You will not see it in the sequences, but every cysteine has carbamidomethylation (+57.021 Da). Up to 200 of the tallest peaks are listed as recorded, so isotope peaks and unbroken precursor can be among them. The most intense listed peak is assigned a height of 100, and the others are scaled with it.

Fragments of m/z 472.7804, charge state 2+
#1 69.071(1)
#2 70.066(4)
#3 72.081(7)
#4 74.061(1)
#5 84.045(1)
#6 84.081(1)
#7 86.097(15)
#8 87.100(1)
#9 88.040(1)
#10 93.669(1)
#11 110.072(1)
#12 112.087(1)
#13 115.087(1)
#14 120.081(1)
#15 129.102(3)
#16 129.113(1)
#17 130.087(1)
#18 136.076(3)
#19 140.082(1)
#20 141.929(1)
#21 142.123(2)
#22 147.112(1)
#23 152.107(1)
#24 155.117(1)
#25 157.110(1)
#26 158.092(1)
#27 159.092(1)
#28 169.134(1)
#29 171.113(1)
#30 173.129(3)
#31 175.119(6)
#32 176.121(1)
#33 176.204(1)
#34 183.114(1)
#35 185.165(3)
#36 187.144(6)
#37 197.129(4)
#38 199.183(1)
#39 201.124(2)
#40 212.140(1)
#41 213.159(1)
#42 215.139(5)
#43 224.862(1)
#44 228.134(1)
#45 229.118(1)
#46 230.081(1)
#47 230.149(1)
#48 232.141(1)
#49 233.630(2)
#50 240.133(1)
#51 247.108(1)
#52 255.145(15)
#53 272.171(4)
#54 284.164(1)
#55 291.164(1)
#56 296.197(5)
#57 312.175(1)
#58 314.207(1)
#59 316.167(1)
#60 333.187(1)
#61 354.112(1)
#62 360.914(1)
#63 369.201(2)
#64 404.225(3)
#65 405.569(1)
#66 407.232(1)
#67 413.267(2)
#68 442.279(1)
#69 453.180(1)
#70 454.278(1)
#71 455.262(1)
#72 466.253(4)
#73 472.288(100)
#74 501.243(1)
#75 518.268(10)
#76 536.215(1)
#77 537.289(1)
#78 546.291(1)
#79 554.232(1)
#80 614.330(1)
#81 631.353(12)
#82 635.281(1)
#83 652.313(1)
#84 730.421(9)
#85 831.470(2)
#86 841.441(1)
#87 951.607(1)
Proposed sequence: LTVLNATGR
Conf.: 99%
Runners-up: n/a
Molecular formula: C40H73N13O13
Monoisotopic mass: 943.5451 Da
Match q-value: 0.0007
Precursor neutral mass: 943.546 Da
Order taken from the database: none
Fragment ions: 72.08 is imm. V; 74.06 is imm. T; 86.10 is imm. L/I; 87.10 is imm. L/I isotope; 112.09 is imm. R-NH3; 129.11 is imm. R; 157.11 is y1-H2O; 158.09 is y1-NH3; 173.13 is int. TV-CO; 175.12 is y1; 176.12 is y1 isotope; 183.11 is int. TV-H2O; 185.17 is int. VL-CO; 187.14 is a2; 197.13 is b2-H2O; 201.12 is int. TV; 213.16 is int. VL; 215.14 is b2; 228.13 is int. LN; 232.14 is y2; 296.20 is b3-H2O; 314.21 is b3; 333.19 is y3; 404.23 is y4; 407.23 is y8-H2O++; 501.24 is y5-NH3; 518.27 is y5; 614.33 is y6-NH3; 631.35 is y6; 730.42 is y7; 831.47 is y8

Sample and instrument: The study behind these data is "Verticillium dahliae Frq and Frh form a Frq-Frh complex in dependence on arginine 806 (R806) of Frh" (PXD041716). The sample under study is from Verticillium dahliae JR2. Sample conditions: strain: JR2; material: mycelium; medium: simulated xylem medium; time: 2 days; extract: GFP pull-down eluate. Proteins were digested with trypsin. Run on Q Exactive HF. Fragment m/z values are singly charged equivalents where a charge could be assigned, and as recorded otherwise.